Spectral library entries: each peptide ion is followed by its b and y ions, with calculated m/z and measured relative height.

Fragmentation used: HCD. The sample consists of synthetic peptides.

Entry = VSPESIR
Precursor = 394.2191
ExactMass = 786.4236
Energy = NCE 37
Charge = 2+
175.119 Th / 360 = y1
187.108 Th / 160 = b2
288.203 Th / 60 = y2
301.169 Th / 460 = y5++
375.235 Th / 700 = y3
504.278 Th / 1000 = y4
601.330 Th / 740 = y5
688.362 Th / 160 = y6

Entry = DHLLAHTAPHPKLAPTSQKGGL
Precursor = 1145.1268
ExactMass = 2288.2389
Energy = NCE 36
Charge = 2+
253.093 Th / 810 = b2
366.177 Th / 1000 = b3
374.240 Th / 370 = y4
479.261 Th / 460 = b4
502.298 Th / 60 = y5
550.298 Th / 520 = b5
589.330 Th / 120 = y6
687.357 Th / 210 = b6
690.378 Th / 30 = y7
751.428 Th / 20 = y15++
751.915 Th / 40 = b14++
787.431 Th / 460 = y8
788.405 Th / 300 = b7
858.468 Th / 200 = y9
859.442 Th / 280 = b8
870.481 Th / 30 = y17++
894.481 Th / 20 = b17++
906.000 Th / 40 = y18++
958.510 Th / 40 = b18++
962.542 Th / 50 = y19++
971.552 Th / 50 = y10
1019.084 Th / 30 = y20++
1022.558 Th / 110 = b19++
1051.069 Th / 30 = b20++
1087.613 Th / 110 = y21++
1093.554 Th / 180 = b10
1099.647 Th / 30 = y11
1196.700 Th / 250 = y12
1318.702 Th / 40 = b12
1333.759 Th / 30 = y13
1430.811 Th / 100 = y14
1431.786 Th / 120 = b13
1501.849 Th / 30 = y15
1502.823 Th / 80 = b14
1602.896 Th / 20 = y16

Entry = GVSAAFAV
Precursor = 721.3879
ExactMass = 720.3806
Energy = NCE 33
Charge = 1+
157.097 Th / 322 = b2
189.123 Th / 389 = y2
244.129 Th / 411 = b3
315.166 Th / 589 = b4
336.192 Th / 233 = y3
386.203 Th / 1000 = b5
533.272 Th / 389 = b6
604.309 Th / 222 = b7

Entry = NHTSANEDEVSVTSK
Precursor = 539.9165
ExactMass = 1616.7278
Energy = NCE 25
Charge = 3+
147.113 Th / 30 = y1
234.145 Th / 70 = y2
252.109 Th / 90 = b2
261.150 Th / 10 = y5++
310.684 Th / 60 = y6++
313.138 Th / 50 = b6++
335.193 Th / 220 = y3
353.157 Th / 40 = b3
377.659 Th / 140 = b7++
432.719 Th / 30 = y8++
434.261 Th / 130 = y4
435.173 Th / 130 = b8++
440.189 Th / 80 = b4
499.694 Th / 120 = b9++
511.226 Th / 210 = b5
521.293 Th / 1000 = y5
549.228 Th / 30 = b10++
554.262 Th / 10 = y10++
592.744 Th / 20 = b11++
620.361 Th / 630 = y6
625.269 Th / 370 = b6
749.404 Th / 330 = y7
754.311 Th / 180 = b7
864.431 Th / 320 = y8
869.338 Th / 200 = b8
993.474 Th / 60 = y9
998.381 Th / 310 = b9
1097.449 Th / 10 = b10

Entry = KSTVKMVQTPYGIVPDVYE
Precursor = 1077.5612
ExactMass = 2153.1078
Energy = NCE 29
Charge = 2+
148.060 Th / 20 = y1
311.124 Th / 140 = y2
410.192 Th / 60 = y3
416.250 Th / 40 = b4
525.219 Th / 10 = y4
544.345 Th / 70 = b5
622.272 Th / 1000 = y5
632.342 Th / 20 = b11++
660.853 Th / 110 = b12++
675.386 Th / 50 = b6
717.395 Th / 210 = b13++
721.340 Th / 200 = y6
766.929 Th / 230 = b14++
774.454 Th / 110 = b7
872.969 Th / 120 = b16++
891.446 Th / 10 = y8
902.513 Th / 120 = b8
922.503 Th / 110 = b17++
1003.560 Th / 260 = b9
1004.035 Th / 60 = b18++
1151.562 Th / 60 = y10
1252.610 Th / 10 = y11
1263.677 Th / 30 = b11
1320.698 Th / 30 = b12
1433.782 Th / 80 = b13
1532.850 Th / 130 = b14

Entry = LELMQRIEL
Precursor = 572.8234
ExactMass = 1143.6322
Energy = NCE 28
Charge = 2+
132.102 Th / 50 = y1
243.134 Th / 880 = b2
261.145 Th / 30 = y2
356.218 Th / 170 = b3
386.213 Th / 90 = b6++
395.218 Th / 20 = y6++
442.755 Th / 20 = b7++
451.760 Th / 50 = y7++
487.258 Th / 20 = b4
507.276 Th / 60 = b8++
530.330 Th / 100 = y4
658.388 Th / 340 = y5
771.418 Th / 210 = b6
789.429 Th / 550 = y6
884.502 Th / 130 = b7
902.513 Th / 1000 = y7
1013.545 Th / 110 = b8
1031.555 Th / 210 = y8

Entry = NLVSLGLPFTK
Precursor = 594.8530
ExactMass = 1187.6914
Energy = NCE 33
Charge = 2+
147.113 Th / 80 = y1
228.134 Th / 680 = b2
248.160 Th / 130 = y2
327.203 Th / 380 = b3
395.229 Th / 30 = y3
414.235 Th / 40 = b4
481.289 Th / 10 = y9++
492.282 Th / 1000 = y4
584.340 Th / 10 = b6
605.366 Th / 60 = y5
662.387 Th / 360 = y6
775.471 Th / 150 = y7
862.503 Th / 750 = y8
961.572 Th / 520 = y9

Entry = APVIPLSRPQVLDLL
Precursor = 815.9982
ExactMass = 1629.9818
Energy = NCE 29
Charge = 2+
169.097 Th / 120 = b2
245.186 Th / 30 = y2
268.166 Th / 560 = b3
381.250 Th / 290 = b4
579.853 Th / 20 = b11++
625.877 Th / 40 = y11++
636.395 Th / 10 = b12++
682.419 Th / 30 = y12++
693.909 Th / 70 = b13++
750.451 Th / 30 = b14++
797.477 Th / 20 = y7
834.520 Th / 20 = b8
953.578 Th / 10 = y8
1040.610 Th / 30 = y9
1153.694 Th / 20 = y10
1158.699 Th / 20 = b11
1250.747 Th / 1000 = y11
1271.783 Th / 10 = b12
1363.831 Th / 70 = y12
1386.810 Th / 20 = b13
1462.899 Th / 30 = y13

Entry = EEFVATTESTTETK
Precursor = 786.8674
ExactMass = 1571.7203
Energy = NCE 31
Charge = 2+
147.113 Th / 30 = y1
248.160 Th / 110 = y2
259.092 Th / 680 = b2
377.203 Th / 60 = y3
406.161 Th / 410 = b3
478.251 Th / 130 = y4
505.229 Th / 60 = b4
576.266 Th / 20 = b5
579.298 Th / 90 = y5
666.330 Th / 240 = y6
795.373 Th / 170 = y7
896.421 Th / 340 = y8
997.468 Th / 570 = y9
1068.505 Th / 1000 = y10
1167.574 Th / 250 = y11
1314.642 Th / 120 = y12